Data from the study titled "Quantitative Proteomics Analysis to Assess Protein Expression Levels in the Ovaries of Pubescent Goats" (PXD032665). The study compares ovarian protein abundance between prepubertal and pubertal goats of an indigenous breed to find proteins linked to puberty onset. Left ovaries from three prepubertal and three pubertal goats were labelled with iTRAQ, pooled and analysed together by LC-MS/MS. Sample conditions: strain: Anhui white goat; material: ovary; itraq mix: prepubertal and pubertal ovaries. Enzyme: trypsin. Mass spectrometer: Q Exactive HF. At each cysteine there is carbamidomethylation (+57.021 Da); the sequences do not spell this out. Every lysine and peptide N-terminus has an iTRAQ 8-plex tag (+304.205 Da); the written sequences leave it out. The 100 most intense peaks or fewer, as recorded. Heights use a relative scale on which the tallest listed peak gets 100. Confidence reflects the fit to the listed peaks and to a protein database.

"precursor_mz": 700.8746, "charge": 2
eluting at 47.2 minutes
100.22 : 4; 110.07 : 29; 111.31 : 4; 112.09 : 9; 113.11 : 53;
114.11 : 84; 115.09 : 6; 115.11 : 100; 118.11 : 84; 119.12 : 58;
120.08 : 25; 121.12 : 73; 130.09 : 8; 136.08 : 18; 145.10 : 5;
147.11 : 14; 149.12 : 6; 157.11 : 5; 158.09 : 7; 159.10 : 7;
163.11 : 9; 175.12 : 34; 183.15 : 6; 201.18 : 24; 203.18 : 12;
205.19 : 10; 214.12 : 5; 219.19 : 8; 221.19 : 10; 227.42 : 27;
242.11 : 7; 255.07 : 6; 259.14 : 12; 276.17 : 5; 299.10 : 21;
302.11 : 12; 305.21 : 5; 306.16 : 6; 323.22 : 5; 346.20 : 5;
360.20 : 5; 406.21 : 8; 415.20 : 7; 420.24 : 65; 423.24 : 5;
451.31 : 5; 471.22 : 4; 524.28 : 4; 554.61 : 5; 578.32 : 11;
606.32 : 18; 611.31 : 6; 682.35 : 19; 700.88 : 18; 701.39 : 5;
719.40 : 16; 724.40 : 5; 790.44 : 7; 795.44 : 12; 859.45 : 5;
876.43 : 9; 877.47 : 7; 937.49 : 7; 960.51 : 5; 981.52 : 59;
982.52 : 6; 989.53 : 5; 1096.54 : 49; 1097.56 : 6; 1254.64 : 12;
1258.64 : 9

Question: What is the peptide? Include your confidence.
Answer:
#1 DWLASTFTR (0.99)

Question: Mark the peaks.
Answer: reporter ion (115.11); reporter ion (114.11); reporter ion (118.11); reporter ion (121.12); b1 (420.24); y8 (981.52); reporter ion (119.12); reporter ion (113.11); y1 (175.12); y6 (682.35); b2 (606.32); precursor^2 (700.88); b3 (719.40); y2-17 (259.14); y7 (795.44); a2 (578.32); imm(R-17) (112.09); y3-17 (406.21); b5 (877.47); y1-17 (158.09); b4 (790.44); y5^2 (306.16); y5 (611.31); y8 M+1 (982.52); y2 (276.17); b6-18 (960.51); y3 (423.24); y1-18 (157.11); b5-18 (859.45); y4 (524.28)

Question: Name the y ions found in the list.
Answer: y1, y2, y3, y4, y5, y6, y7 and y8.